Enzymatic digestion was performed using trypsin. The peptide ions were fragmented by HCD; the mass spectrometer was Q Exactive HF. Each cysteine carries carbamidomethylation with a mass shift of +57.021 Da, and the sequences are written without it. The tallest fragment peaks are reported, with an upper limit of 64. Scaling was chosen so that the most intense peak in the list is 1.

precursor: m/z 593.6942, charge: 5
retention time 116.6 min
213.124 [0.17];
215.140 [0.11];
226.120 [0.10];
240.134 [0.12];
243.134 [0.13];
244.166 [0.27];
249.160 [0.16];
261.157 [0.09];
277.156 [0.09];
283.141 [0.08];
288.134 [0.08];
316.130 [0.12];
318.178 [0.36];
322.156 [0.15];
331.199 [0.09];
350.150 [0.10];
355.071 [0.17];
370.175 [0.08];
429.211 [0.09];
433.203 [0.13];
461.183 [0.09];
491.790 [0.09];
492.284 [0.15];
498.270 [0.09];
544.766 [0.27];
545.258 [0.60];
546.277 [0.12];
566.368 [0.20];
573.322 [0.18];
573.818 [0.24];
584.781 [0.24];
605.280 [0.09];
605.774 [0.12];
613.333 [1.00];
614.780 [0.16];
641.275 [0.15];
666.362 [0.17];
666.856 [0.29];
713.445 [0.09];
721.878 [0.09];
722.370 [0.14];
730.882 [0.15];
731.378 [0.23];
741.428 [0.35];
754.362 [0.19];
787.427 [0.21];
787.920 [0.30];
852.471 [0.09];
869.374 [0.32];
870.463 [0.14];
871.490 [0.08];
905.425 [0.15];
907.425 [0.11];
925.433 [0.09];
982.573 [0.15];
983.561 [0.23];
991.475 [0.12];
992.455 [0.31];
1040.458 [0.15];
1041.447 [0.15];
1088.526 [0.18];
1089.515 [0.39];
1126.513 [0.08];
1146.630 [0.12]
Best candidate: SSQSIVH(ox)SNGNTYLEWYLQKPGQSPK
Certainty: very weak, 30%
Peak assignments:
613.333 → y6
741.428 → y7
244.166 → y2
573.818 → y10^2+ 13C
731.378 → y12^2+ 13C
787.427 → y13^2+
573.322 → y10^2+
666.362 → y11^2+
614.780 → b12^2+
730.882 → y12^2+
982.573 → y9
722.370 → y12-17^2+
605.774 → b12-18^2+
498.270 → y5-18
491.790 → y9^2+
331.199 → y3
721.878 → y12-18^2+
370.175 → int(PGQS)
283.141 → int(PGQ)